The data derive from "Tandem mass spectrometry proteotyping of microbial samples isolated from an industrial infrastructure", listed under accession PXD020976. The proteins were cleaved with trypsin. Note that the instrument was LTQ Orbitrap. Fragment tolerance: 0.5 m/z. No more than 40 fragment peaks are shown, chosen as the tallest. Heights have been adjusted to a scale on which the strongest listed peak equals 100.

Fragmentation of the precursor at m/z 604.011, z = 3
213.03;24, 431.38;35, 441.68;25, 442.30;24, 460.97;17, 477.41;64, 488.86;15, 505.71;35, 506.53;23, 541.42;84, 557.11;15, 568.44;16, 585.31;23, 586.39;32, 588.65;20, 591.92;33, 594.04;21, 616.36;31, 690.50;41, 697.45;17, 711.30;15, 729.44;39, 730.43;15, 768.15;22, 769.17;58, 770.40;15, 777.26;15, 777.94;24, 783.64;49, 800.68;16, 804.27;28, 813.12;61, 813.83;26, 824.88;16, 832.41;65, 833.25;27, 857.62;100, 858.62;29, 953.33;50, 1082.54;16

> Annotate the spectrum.
  431.38 y4
  441.68 b10²⁺
  477.41 b11²⁺
  505.71 b12²⁺
  541.42 b13²⁺
  557.11 y12²⁺
  585.31 b7
  616.36 y6
  690.50 b16²⁺
  711.30 y7-H2O
  729.44 y7
  730.43 y7 13C
  777.94 y17²⁺
  800.68 y8
  813.12 y18²⁺
  832.41 b19²⁺
  857.62 y9
  858.62 y9 13C
  953.33 b11

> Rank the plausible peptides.
1. NAASAAVLAIAGAINANAVK: secure